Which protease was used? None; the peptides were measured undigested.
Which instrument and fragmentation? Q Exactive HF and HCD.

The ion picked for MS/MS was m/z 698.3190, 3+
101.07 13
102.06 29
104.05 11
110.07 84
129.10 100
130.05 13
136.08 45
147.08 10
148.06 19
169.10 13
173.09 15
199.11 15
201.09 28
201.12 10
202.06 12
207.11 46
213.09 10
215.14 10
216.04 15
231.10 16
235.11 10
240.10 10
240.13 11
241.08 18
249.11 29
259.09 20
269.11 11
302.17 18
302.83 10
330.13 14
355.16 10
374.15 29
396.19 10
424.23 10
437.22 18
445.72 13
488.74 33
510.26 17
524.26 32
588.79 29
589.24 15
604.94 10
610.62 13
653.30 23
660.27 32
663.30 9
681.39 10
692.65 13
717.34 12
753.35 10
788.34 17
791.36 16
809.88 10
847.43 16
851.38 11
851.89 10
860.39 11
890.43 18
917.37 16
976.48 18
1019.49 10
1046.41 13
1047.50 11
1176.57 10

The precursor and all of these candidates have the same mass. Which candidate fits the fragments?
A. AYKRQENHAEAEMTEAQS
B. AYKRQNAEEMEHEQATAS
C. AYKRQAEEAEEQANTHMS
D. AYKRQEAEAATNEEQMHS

Select C (AYKRQAEEAEEQANTHMS).

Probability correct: 99%
Matched peaks: 374.15: y3, 589.24: y5, 660.27: y6, 788.34: y7, 917.37: y8, 1046.41: y9, 235.11: b2, 847.43: b7, 424.23: b7++, 976.48: b8, 488.74: b8++, 524.26: b9++, 1176.57: b10, 588.79: b10++, 653.30: b11++, 717.34: b12++, 809.88: b14++, 860.39: b15++, 851.38: b15-H2O++, 851.89: b15-NH3++, 207.11: a2, 692.65: precursor-NH3+++, 173.09: AE-CO internal, 201.09: AE internal, 231.10: EE-CO internal, 241.08: EE-H2O internal, 259.09: EE internal, 269.11: HM internal, 330.13: AEE internal, 101.07: imm. Q, 102.06: imm. E, 104.05: imm. M, 110.07: imm. H, 136.08: imm. Y